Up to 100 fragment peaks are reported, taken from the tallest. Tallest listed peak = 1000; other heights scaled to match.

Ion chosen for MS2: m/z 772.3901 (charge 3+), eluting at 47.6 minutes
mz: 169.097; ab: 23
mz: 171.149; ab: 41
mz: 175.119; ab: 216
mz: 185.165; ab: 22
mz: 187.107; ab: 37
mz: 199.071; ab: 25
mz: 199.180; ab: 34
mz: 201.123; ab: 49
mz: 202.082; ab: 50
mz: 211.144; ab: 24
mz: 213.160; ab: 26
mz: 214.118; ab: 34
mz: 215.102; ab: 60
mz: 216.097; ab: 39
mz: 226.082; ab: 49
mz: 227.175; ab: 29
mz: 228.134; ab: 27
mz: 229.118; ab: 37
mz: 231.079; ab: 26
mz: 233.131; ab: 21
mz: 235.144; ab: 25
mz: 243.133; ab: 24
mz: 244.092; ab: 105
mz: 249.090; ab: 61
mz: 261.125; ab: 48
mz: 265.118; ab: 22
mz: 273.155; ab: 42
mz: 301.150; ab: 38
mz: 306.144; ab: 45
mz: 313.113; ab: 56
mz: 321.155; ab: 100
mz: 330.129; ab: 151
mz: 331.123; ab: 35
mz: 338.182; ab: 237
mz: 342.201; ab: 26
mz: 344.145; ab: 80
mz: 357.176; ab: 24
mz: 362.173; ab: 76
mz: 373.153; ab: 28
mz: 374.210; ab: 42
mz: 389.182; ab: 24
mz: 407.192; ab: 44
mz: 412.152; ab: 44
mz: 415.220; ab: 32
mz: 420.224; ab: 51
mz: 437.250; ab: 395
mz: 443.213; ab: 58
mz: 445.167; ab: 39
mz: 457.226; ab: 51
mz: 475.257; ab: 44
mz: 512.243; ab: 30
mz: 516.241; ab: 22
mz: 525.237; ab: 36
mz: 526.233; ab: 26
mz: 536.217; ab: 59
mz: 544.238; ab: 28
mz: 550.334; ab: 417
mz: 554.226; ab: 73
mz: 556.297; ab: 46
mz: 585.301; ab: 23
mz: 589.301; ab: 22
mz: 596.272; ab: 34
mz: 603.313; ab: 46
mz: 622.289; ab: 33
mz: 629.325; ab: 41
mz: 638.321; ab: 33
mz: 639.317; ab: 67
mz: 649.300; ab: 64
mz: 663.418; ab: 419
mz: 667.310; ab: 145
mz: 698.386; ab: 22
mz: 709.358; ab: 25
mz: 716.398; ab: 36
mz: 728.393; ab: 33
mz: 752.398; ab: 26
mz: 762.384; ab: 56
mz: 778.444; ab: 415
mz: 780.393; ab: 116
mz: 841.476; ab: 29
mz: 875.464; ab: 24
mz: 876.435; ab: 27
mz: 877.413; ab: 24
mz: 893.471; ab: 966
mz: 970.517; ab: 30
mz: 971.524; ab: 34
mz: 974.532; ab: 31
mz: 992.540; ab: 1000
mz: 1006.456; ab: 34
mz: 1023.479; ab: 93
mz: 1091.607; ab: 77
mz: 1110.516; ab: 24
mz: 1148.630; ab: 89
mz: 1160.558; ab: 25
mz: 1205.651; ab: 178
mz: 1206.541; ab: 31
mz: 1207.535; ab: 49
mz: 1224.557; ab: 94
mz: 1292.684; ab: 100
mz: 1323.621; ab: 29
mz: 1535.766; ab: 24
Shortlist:
1. AAYTM[+15.9949]LLNESGGVVDDLIVYR (0.99)
Mods: oxidation on M5
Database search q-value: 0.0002
Organism: Coprothermobacter proteolyticus
Observed mass: 2314.148 Da
Order not shown by the fragments: A1-Y3, N8-E9
Matched peaks: 992.540 -> y8 | 893.471 -> y7 | 663.418 -> y5 | 550.334 -> y4 | 778.444 -> y6 | 437.250 -> y3 | 338.182 -> y2 | 175.119 -> y1 | 1205.651 -> y11 | 330.129 -> internal VDD | 667.310 -> b6 | 780.393 -> b7 | 244.092 -> internal NE | 321.155 -> y2-NH3 | 1292.684 -> y12 | 1224.557 -> b12 | 1023.479 -> b9 | 1148.630 -> y10 | 344.145 -> internal DDL | 1091.607 -> y9 | 362.173 -> internal TM[+15.9949]L | 554.226 -> b5 | 639.317 -> a6 | 649.300 -> b6-H2O | 249.090 -> internal TM[+15.9949] | 215.102 -> internal VD | 536.217 -> b5-H2O | 443.213 -> internal VDDL | 762.384 -> b7-H2O | 313.113 -> internal NES-H2O | 420.224 -> y3-NH3 | 457.226 -> internal DDLI | 202.082 -> internal SGG | 201.123 -> internal DL-CO | 1207.535 -> b12-NH3 | 226.082 -> internal NE-H2O | 261.125 -> internal M[+15.9949]L | 603.313 -> b6-CH4SO | 306.144 -> b3 | 475.257 -> internal TM[+15.9949]LL | 407.192 -> b4 | 412.152 -> internal YTM[+15.9949] | 374.210 -> internal M[+15.9949]LL | 216.097 -> internal NE-CO | 301.150 -> internal SGGV | 187.107 -> internal VD-CO | 229.118 -> internal DL | 716.398 -> b7-CH4SO | 525.237 -> internal YTM[+15.9949]L | 331.123 -> internal NES | 199.180 -> internal LL-CO | 1006.456 -> b9-NH3 | 214.118 -> internal GGV | 1206.541 -> b12-H2O | 974.532 -> y8-H2O | 1323.621 -> b13 | 227.175 -> internal LL | 228.134 -> internal LN | 876.435 -> b8-H2O | 752.398 -> a7 | 342.201 -> internal DLI | 231.079 -> internal TM[+15.9949]-H2O | 213.160 -> internal IV | 526.233 -> a5 | 1160.558 -> b12-CH4SO | 1110.516 -> b10 | 1535.766 -> y14 | 389.182 -> b4-H2O | 877.413 -> b8-NH3 | 875.464 -> y7-H2O | 357.176 -> internal LNE | 265.118 -> internal YT | 185.165 -> internal IV-CO | 233.131 -> internal M[+15.9949]L-CO

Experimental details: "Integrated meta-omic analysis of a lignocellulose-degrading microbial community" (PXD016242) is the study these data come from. The sample: organism: SEM1b microbial consortium (Ruminiclostridium thermocellum, Coprothermobacter proteolyticus, Methanothermobacter thermautotrophicus and others); material: cells from culture; medium: spruce cellulose medium; time: 18 h. For digestion, trypsin was used. The measurements used Q Exactive as the mass spectrometer and HCD for fragmentation.